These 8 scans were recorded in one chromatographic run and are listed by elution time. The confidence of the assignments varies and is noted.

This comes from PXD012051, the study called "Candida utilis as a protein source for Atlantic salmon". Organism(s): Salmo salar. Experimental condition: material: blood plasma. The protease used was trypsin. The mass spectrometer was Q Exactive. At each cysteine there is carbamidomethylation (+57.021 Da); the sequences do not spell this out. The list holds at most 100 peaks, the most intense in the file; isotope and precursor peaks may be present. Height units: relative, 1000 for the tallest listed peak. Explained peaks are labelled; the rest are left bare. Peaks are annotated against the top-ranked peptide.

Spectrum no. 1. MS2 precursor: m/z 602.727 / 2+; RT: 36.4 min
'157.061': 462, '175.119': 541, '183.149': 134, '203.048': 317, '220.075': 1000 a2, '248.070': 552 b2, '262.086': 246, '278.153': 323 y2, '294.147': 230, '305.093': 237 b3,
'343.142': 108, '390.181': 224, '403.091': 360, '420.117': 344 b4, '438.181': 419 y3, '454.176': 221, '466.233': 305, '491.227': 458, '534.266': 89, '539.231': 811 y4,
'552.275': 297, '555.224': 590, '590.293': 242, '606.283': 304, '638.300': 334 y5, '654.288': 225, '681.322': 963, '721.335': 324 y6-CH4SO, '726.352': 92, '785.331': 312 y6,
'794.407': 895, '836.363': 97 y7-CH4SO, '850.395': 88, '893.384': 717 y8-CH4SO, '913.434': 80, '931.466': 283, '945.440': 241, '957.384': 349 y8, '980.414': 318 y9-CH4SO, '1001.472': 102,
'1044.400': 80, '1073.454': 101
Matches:
1. CSGDM(ox)VTCMK (0.55)
2. CSGDMVTCM(ox)K (0.40)
The peaks do not settle the modification site.

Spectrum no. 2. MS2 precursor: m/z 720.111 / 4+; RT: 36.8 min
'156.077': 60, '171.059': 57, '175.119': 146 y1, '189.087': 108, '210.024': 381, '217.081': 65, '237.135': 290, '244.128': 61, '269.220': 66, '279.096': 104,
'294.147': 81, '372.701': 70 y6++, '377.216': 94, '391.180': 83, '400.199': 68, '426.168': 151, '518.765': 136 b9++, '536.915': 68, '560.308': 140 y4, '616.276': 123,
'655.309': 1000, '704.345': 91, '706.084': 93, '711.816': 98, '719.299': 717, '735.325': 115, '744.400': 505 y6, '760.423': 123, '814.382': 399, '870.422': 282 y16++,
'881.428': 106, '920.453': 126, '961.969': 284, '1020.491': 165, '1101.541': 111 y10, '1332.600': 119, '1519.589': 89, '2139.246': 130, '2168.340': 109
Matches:
1. SKRPSAYM(ox)VVLGTHTEGGNEPSKQER picked at isotope +3 (0.30)
2. SKRPSAYM(ox)VVLGTHTEGGN(deam)EPSKQER picked at isotope +2 (0.30)
3. other (0.40)
The 1 Da shift has two readings: isotope or deamidation.

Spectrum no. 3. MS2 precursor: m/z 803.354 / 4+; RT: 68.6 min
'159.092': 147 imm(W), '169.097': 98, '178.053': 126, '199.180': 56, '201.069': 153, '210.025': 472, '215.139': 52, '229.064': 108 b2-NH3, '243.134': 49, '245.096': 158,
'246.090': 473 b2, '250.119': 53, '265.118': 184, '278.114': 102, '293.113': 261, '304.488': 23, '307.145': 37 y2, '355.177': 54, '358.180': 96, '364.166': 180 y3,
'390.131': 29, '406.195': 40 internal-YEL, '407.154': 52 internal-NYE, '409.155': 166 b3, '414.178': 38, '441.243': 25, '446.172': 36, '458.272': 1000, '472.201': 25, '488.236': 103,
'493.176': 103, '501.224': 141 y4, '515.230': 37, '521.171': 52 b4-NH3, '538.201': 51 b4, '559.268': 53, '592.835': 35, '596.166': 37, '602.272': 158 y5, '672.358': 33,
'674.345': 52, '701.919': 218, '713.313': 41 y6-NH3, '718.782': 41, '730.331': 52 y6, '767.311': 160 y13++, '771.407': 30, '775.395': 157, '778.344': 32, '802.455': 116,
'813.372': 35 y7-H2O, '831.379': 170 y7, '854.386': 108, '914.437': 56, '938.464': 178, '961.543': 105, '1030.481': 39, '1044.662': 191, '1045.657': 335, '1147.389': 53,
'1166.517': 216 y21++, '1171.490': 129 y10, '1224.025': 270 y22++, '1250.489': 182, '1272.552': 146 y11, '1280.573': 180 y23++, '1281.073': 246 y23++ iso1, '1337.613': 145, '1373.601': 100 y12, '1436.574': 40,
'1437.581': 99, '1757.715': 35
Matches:
1. MNYELLDSNARPTATCTTN(-nh3)GWTQTHGCK (0.70)
2. other (0.30)

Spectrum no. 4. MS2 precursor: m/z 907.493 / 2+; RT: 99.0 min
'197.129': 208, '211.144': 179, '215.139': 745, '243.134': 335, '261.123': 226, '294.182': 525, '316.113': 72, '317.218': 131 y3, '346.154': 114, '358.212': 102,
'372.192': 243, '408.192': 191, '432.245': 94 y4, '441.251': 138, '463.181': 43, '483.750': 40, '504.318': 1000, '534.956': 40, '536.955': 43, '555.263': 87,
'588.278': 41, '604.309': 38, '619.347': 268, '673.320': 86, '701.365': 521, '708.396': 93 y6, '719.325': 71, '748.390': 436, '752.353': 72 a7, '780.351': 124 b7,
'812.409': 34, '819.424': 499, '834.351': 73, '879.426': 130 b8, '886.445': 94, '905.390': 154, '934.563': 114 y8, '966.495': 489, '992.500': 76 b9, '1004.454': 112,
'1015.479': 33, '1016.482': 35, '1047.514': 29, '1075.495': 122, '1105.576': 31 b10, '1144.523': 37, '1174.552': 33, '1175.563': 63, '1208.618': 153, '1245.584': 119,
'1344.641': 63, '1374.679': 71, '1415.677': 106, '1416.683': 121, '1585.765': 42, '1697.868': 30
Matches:
1. VDLEEGHVIIYIDGLK picked at isotope +1 (0.30)
2. VDLEEGHVIIYLDGLK picked at isotope +1 (0.30)
3. other (0.40)
The I/L forms fit the peaks equally well.

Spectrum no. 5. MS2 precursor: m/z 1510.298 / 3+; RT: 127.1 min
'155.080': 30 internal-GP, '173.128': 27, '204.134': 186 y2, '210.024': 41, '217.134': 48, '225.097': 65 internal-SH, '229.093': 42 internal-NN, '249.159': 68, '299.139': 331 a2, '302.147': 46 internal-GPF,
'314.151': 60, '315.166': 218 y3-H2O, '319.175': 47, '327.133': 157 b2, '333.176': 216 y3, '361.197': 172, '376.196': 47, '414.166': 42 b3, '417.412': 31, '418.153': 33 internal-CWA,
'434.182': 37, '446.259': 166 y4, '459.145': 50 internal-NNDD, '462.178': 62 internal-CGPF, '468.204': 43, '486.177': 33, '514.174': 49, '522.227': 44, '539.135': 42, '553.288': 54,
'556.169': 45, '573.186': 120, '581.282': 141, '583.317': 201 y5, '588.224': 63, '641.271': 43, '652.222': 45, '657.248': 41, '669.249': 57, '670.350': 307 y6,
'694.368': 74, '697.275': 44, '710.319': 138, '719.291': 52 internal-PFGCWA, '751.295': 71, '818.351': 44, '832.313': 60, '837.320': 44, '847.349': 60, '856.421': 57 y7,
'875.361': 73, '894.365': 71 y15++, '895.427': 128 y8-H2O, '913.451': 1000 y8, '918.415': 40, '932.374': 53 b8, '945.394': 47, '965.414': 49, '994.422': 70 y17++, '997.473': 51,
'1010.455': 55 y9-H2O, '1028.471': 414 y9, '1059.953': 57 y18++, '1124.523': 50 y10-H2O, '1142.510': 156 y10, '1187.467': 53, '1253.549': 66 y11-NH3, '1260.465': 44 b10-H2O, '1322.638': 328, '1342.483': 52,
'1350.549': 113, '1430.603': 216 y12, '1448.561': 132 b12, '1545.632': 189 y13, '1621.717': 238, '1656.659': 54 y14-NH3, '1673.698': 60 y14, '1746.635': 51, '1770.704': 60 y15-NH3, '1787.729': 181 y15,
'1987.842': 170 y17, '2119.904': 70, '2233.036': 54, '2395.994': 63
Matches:
1. YYSCGPFGCWAVNNNDDIYLMSLNQDCQNN(deam)GWSHIEGK picked at isotope +1 (0.85)
2. other (0.15)

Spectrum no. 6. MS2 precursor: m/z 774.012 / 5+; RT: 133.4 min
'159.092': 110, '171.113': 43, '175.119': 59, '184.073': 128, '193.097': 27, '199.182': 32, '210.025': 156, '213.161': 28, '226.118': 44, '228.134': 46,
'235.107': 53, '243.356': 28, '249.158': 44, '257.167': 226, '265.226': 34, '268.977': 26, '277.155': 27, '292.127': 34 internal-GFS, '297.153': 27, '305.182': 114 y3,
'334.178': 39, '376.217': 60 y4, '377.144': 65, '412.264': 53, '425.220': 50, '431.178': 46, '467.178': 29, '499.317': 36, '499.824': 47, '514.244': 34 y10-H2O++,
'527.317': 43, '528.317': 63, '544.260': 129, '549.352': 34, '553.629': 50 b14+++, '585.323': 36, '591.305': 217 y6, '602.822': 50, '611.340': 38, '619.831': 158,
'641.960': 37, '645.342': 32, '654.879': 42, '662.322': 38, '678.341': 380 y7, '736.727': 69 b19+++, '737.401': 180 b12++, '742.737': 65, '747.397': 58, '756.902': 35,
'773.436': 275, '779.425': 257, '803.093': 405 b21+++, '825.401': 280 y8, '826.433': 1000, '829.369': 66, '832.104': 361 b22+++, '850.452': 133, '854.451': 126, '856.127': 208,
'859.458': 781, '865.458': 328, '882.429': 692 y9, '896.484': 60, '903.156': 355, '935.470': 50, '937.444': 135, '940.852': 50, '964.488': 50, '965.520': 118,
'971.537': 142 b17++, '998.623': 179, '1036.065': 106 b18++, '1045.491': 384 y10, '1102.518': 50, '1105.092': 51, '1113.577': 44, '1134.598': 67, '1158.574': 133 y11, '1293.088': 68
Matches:
1. RMIVAETFKFIHNALAVEHQASVIIYGFSSQASAK picked at isotope +2 (0.85)
2. other (0.15)

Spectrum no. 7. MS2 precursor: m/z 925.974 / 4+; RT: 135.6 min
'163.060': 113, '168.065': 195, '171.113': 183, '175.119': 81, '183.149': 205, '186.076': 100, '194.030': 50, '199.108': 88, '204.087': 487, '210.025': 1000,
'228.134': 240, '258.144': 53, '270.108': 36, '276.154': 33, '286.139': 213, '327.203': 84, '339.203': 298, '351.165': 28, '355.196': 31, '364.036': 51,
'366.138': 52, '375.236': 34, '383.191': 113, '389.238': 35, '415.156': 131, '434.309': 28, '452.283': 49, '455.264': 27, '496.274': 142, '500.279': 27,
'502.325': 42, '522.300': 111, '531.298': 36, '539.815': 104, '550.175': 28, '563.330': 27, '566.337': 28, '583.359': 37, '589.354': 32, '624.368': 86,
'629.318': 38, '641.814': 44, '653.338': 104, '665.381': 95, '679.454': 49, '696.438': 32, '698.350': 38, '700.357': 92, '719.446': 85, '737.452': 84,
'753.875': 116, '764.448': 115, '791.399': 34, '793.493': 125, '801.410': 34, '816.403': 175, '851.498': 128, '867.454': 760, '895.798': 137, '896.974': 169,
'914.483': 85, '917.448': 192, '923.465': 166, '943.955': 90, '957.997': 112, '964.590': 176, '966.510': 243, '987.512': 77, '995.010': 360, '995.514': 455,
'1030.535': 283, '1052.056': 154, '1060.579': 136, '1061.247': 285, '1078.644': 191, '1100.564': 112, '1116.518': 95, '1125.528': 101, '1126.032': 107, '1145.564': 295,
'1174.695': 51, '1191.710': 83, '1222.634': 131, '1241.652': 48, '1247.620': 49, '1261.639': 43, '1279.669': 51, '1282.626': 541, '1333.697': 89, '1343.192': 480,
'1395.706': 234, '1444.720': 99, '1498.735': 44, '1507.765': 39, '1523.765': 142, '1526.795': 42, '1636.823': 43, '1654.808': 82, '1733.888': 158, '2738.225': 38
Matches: unassigned

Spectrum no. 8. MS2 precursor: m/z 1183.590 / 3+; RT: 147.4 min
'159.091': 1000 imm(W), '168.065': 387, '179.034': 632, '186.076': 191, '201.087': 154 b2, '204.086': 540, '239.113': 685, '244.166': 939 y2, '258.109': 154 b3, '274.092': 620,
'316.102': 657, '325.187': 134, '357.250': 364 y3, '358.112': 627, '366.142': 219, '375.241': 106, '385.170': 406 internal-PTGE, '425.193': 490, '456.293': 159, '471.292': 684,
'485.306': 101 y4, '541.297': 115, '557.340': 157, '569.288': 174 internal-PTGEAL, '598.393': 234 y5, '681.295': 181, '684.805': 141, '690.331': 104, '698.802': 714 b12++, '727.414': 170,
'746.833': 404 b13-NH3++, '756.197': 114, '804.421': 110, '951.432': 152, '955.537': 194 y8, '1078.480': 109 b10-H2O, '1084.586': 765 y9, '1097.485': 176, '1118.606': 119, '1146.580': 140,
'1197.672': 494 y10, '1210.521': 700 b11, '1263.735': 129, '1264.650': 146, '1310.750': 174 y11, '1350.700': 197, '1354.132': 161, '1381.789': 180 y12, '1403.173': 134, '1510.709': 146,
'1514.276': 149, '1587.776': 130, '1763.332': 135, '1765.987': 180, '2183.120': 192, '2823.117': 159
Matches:
1. AEGTEKTDTYNWLLCPTGEALIEEVELQLPK picked at isotope +1 (0.90)